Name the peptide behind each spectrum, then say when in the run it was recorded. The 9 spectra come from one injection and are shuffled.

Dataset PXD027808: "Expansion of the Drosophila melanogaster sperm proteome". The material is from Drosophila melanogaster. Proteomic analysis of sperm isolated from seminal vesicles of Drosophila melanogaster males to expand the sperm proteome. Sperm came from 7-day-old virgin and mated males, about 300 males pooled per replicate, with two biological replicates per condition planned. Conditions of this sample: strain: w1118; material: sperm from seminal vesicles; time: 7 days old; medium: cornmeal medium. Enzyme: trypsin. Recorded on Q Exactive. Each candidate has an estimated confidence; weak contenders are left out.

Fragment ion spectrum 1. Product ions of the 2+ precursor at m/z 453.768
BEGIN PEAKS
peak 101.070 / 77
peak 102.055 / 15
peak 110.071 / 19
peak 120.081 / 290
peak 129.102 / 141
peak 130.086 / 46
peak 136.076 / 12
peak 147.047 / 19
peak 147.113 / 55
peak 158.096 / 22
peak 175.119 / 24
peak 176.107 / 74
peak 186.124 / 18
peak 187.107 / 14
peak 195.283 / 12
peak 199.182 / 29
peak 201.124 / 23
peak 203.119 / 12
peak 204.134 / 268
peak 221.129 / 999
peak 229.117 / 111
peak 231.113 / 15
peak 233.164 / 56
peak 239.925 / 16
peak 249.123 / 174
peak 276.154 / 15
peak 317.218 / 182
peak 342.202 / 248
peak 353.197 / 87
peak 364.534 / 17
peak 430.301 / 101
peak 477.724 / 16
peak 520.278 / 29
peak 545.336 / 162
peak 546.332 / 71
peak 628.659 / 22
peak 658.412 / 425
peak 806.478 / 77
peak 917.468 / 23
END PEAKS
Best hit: TFIDLLGK (prob. 0.99)
Peak assignments: 147.113 y1, 204.134 y2, 317.218 y3, 430.301 y4, 658.412 y6, 249.123 b2, 129.102 y1-H2O, 130.086 y1-NH3, 186.124 y2-H2O, 187.107 y2-NH3, 231.113 b2-H2O, 221.129 a2, 201.124 int ID-CO, 229.117 int ID, 342.202 int IDL, 120.081 imm F
Eluted at 74.1 min

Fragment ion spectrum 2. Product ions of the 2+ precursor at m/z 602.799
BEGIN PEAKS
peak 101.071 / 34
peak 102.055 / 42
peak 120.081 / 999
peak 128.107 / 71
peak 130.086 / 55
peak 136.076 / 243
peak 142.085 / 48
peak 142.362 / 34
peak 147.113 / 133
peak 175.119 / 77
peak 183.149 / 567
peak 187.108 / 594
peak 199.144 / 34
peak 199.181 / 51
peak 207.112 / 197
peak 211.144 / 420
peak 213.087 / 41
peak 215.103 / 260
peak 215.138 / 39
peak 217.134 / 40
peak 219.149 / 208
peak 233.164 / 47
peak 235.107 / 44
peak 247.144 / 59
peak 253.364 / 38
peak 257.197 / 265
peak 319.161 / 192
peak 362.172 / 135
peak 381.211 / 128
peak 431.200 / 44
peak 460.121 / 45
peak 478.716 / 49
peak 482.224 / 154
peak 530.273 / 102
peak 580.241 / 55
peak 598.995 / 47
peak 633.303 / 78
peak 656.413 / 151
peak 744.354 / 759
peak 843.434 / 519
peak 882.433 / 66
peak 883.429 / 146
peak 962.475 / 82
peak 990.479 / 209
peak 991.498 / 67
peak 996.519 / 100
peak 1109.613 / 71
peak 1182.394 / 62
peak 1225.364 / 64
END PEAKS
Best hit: DVFVSFESFK (prob. 0.99)
Peak assignments: 147.113 y1, 381.211 y3, 744.354 y6, 843.434 y7, 990.479 y8, 215.103 b2, 362.172 b3, 130.086 y1-NH3, 187.108 a2, 207.112 int SF-CO, 219.149 int VF-CO, 235.107 int SF, 247.144 int VF, 102.055 imm E, 120.081 imm F
Eluted at 81.0 min

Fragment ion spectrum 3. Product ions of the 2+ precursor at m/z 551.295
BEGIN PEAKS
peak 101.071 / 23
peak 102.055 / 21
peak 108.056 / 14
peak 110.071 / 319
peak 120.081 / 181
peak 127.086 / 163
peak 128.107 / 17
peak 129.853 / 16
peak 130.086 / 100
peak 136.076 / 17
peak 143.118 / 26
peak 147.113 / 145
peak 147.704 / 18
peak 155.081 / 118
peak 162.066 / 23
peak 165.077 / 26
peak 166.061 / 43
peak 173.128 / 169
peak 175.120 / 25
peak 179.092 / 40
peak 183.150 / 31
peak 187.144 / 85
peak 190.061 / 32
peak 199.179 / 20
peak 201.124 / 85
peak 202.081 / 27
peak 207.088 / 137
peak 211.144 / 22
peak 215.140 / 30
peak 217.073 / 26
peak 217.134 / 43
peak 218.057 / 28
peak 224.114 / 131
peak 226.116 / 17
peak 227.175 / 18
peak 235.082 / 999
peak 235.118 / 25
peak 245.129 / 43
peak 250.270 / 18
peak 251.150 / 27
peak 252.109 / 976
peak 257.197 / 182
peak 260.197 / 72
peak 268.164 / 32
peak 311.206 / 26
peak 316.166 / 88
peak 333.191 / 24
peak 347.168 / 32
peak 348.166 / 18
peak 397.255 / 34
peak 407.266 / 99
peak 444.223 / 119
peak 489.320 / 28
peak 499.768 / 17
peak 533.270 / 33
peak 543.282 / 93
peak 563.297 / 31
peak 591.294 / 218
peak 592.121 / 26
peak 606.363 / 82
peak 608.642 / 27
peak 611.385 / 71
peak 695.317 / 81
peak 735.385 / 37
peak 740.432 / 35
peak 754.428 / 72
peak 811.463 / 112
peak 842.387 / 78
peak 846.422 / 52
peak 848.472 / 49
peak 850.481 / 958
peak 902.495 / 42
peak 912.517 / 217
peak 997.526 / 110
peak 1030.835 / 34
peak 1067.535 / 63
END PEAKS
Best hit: NHPFAQFLK (prob. 0.99)
Peak assignments: 147.113 y1, 260.197 y2, 407.266 y3, 268.164 y4^2+, 606.363 y5, 850.481 y7, 252.109 b2, 695.317 b6, 348.166 b6^2+, 842.387 b7, 130.086 y1-NH3, 235.082 b2-NH3, 224.114 a2, 217.134 int PF-CO, 235.118 int HP, 245.129 int PF, 316.166 int PFA, 347.168 int FAQ, 444.223 int PFAQ, 591.294 int PFAQF, 101.071 imm Q, 110.071 imm H, 120.081 imm F
Likely co-fragmented peptide: GPLAVSNVTAETLHLK [z=3] - 155.081 b2, 397.255 y3, 611.385 y5, 740.432 y6, 811.463 y7, 912.517 y8
Eluted at 66.2 min

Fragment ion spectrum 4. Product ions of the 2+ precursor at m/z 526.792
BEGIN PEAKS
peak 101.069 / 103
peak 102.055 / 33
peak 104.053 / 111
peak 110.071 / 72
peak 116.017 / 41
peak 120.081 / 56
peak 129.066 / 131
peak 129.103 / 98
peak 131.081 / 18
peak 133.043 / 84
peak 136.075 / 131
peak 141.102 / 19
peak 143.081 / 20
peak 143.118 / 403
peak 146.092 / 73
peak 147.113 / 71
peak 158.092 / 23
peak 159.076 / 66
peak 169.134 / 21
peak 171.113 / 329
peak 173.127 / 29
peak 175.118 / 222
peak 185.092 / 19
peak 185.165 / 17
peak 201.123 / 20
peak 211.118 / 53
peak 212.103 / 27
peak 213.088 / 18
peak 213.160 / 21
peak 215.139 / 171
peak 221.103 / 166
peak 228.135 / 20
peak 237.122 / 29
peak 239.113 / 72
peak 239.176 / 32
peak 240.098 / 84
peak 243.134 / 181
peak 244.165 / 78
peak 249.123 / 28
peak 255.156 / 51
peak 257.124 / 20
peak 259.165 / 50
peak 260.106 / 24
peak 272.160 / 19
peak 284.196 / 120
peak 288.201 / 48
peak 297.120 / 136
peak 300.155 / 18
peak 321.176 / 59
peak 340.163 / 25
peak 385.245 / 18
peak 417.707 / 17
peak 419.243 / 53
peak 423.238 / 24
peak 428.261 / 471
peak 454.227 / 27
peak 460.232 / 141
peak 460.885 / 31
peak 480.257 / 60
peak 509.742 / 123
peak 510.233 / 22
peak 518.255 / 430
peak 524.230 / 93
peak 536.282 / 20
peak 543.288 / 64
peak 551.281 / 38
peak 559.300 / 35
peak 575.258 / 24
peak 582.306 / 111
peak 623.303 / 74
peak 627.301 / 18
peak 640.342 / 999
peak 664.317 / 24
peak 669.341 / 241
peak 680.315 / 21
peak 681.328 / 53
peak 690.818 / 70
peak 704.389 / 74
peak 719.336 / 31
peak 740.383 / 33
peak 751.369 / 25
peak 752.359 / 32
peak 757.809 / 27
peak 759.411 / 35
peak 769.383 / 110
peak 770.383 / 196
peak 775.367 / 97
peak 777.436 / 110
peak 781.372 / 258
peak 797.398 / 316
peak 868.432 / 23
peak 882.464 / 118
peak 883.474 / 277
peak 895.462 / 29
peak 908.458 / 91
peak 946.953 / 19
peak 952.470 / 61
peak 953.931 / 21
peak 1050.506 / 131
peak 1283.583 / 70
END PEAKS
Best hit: AVIEPDGPVR (prob. 0.99)
Peak assignments: 175.118 y1, 428.261 y4, 543.288 y5, 640.342 y6, 769.383 y7, 882.464 y8, 171.113 b2, 284.196 b3, 158.092 y1-NH3, 751.369 y7-H2O, 752.359 y7-NH3, 143.118 a2, 102.055 imm E
Likely co-fragmented peptide: QQGASYMLR [z=2] - 257.124 b2, 288.201 y2, 419.243 y3, 582.306 y4, 669.341 y5, 797.398 y7
Eluted at 42.9 min

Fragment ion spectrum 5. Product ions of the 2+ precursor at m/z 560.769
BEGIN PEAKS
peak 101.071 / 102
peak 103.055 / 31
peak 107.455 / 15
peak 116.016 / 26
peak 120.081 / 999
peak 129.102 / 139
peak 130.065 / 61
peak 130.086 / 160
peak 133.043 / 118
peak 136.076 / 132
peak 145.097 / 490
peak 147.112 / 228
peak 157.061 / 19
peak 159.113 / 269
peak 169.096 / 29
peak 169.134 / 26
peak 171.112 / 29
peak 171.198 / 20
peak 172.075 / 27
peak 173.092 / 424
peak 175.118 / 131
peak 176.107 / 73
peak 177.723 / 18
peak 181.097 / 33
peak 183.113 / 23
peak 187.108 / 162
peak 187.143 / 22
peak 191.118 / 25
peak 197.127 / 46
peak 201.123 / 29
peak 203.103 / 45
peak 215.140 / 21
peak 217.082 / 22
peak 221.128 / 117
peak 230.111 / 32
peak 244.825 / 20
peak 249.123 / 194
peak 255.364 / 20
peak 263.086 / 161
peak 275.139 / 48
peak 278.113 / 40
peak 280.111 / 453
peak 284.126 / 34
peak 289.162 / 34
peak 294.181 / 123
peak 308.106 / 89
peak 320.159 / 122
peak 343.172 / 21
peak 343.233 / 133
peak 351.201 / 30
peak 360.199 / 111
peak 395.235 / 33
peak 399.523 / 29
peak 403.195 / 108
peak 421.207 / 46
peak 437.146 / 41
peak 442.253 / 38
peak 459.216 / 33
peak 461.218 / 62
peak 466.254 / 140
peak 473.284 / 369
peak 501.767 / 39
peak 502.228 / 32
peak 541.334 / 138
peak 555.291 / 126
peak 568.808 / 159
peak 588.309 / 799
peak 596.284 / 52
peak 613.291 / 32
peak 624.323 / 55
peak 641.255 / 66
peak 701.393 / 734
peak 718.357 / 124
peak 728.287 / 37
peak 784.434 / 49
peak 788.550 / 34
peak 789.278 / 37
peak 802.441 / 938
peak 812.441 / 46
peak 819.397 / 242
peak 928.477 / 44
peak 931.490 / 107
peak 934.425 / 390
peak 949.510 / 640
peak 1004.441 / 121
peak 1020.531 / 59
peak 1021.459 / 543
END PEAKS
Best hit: VSDTYNFFK (prob. 0.99)
Peak assignments: 147.112 y1, 294.181 y2, 555.291 y4, 718.357 y5, 819.397 y6, 934.425 y7, 1021.459 y8, 187.108 b2, 129.102 y1-H2O, 130.086 y1-NH3, 1004.441 y8-NH3, 502.228 y8-H2O^2+, 169.096 b2-H2O, 284.126 b3-H2O, 159.113 a2, 120.081 imm F, 136.076 imm Y
Likely co-fragmented peptide: TAFTIDIANR [z=2] - 173.092 b2, 175.118 y1, 289.162 y2, 320.159 b3, 360.199 y3, 421.207 b4, 473.284 y4, 588.309 y5, 701.393 y6, 802.441 y7, 949.510 y8
Eluted at 61.5 min

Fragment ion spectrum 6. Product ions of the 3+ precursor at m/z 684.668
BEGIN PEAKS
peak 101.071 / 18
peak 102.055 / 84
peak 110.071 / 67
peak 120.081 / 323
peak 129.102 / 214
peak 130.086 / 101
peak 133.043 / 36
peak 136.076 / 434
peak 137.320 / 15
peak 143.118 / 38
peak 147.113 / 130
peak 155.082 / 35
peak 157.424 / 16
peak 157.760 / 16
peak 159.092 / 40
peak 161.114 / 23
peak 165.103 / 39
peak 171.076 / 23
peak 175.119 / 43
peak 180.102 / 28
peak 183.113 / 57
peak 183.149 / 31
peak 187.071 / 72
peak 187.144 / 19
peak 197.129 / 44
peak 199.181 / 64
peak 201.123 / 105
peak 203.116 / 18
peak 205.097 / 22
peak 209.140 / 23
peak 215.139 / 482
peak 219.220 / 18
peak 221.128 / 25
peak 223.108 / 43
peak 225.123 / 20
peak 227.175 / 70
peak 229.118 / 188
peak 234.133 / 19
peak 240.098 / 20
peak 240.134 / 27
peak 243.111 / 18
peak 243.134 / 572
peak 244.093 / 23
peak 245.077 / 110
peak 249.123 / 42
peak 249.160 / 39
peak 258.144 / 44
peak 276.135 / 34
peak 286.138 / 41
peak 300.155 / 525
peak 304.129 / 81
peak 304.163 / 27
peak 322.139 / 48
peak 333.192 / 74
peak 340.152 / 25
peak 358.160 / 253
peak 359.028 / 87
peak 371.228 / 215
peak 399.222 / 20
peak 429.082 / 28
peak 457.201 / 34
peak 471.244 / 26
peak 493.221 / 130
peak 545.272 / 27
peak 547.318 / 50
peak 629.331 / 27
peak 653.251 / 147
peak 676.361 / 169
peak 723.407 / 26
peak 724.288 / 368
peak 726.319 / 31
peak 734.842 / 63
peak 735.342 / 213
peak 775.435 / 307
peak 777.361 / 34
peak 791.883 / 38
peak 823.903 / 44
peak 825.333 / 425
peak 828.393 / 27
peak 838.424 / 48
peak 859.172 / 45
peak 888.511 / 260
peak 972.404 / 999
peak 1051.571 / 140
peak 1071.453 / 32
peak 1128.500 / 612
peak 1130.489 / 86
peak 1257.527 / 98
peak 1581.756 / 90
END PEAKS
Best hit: IDELISYENHDFTNTIK (prob. 0.99)
Peak assignments: 147.113 y1, 723.407 y6, 838.424 y7, 545.272 y9^2+, 734.842 y12^2+, 1581.756 y13, 229.118 b2, 358.160 b3, 471.244 b4, 129.102 y1-H2O, 130.086 y1-NH3, 726.319 y12-NH3^2+, 340.152 b3-H2O, 201.123 a2, 102.055 imm E, 110.071 imm H, 120.081 imm F, 136.076 imm Y
Eluted at 65.4 min

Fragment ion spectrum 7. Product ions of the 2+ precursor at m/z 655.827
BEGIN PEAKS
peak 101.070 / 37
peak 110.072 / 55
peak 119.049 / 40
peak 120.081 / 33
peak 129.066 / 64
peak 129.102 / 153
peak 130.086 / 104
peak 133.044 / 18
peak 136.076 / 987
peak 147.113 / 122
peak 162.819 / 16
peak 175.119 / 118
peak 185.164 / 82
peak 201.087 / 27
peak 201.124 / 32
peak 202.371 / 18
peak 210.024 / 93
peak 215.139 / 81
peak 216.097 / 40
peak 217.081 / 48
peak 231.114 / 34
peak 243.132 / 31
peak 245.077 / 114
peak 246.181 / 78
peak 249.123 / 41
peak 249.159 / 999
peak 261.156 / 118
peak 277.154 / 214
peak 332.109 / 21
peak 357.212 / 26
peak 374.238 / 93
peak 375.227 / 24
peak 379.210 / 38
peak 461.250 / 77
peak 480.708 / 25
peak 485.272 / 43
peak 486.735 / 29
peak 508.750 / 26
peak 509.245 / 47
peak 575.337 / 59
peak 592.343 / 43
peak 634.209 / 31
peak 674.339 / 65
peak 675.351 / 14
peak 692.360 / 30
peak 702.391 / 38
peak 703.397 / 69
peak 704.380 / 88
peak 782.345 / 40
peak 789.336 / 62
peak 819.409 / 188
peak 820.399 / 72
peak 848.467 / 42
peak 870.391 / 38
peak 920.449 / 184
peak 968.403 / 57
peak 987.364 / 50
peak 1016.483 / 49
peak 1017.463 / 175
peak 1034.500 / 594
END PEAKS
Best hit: YLNTDESLEVK (prob. 0.99)
Peak assignments: 147.113 y1, 246.181 y2, 375.227 y3, 575.337 y5, 704.380 y6, 819.409 y7, 920.449 y8, 1034.500 y9, 277.154 b2, 129.102 y1-H2O, 130.086 y1-NH3, 357.212 y3-H2O, 1016.483 y9-H2O, 1017.463 y9-NH3, 508.750 y9-H2O^2+, 509.245 y9-NH3^2+, 249.159 a2, 201.124 int SL, 215.139 int LE-CO, 216.097 int NT, 217.081 int TD, 243.132 int LE, 245.077 int DE, 332.109 int DES, 136.076 imm Y
Eluted at 50.6 min

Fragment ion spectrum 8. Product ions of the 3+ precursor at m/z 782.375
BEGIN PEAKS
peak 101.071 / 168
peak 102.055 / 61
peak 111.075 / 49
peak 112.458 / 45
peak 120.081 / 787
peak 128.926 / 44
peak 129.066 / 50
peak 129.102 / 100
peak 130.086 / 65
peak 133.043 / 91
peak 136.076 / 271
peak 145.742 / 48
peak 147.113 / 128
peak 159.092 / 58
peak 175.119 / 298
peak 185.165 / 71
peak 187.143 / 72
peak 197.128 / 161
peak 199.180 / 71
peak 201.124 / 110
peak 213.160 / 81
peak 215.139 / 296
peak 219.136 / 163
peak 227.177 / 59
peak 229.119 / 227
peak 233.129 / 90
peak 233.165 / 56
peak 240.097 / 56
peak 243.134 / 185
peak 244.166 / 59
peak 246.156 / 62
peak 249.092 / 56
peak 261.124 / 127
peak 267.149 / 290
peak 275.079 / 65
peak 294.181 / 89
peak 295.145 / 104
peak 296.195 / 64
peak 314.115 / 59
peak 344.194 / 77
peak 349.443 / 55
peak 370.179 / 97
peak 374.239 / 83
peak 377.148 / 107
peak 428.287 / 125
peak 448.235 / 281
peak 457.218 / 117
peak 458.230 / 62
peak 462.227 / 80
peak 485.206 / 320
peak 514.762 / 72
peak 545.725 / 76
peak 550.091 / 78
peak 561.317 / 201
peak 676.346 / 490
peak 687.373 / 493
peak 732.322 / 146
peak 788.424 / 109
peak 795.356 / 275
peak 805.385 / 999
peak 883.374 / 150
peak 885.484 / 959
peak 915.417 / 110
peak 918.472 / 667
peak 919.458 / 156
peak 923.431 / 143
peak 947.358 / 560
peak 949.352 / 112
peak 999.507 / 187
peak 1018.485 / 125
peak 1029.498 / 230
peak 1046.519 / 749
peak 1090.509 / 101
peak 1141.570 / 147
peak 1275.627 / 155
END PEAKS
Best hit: FFNC[+57.0215]VAALM[+15.9949]TQQLEDIC[+57.0215]IR (prob. 0.99)
Peak assignments: 175.119 y1, 448.235 y3, 561.317 y4, 676.346 y5, 805.385 y6, 918.472 y7, 1046.519 y8, 1275.627 y10, 295.145 b2, 923.431 b8, 1029.498 y8-NH3, 514.762 y8-H2O^2+, 1090.509 y18-H2O^2+, 267.149 a2, 201.124 int DI-CO, 215.139 int LE-CO, 229.119 int DI, 243.134 int LE, 249.092 int M[+15.9949]T, 275.079 int NC[+57.0215], 377.148 int M[+15.9949]TQ, 101.071 imm Q, 102.055 imm E, 120.081 imm F, 133.043 imm C(cam)
Eluted at 84.7 min

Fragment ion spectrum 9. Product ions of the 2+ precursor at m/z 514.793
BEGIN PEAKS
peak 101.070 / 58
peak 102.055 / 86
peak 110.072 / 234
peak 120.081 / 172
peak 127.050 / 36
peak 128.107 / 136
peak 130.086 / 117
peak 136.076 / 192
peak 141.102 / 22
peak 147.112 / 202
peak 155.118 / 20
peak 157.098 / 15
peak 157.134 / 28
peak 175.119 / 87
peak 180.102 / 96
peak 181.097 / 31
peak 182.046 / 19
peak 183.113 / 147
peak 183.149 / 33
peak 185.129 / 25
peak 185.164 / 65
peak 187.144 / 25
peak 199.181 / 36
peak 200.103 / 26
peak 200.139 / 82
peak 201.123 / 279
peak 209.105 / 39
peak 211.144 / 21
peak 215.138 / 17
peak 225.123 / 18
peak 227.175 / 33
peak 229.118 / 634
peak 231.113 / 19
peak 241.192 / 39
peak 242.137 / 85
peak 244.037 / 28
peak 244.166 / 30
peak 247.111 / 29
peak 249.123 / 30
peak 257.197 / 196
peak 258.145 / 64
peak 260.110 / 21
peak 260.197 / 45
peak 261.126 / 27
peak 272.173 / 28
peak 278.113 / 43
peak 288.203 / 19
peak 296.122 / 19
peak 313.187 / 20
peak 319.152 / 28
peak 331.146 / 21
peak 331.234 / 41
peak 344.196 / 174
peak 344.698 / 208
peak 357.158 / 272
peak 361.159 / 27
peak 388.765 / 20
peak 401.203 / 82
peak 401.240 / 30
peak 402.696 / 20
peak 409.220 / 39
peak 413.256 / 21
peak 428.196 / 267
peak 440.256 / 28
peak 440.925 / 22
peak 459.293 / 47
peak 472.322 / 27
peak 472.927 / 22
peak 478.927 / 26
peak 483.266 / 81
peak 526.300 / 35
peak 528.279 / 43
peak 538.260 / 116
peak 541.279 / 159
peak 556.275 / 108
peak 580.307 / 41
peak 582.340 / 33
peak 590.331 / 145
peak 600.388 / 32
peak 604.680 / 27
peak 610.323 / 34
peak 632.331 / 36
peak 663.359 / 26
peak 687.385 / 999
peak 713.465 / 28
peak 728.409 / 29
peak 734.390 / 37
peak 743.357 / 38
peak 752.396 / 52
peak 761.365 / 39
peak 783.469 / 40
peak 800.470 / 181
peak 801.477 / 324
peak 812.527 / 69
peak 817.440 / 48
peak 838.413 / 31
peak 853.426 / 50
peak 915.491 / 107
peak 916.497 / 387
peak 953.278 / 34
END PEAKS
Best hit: IDLPMQALK (prob. 0.99)
Peak assignments: 147.112 y1, 260.197 y2, 331.234 y3, 459.293 y4, 590.331 y5, 687.385 y6, 344.196 y6^2+, 800.470 y7, 915.491 y8, 229.118 b2, 130.086 y1-NH3, 201.123 a2, 313.187 int QAL, 331.146 int MQA, 357.158 int PMQ, 428.196 int PMQA, 541.279 int PMQAL, 101.070 imm Q
Eluted at 65.1 min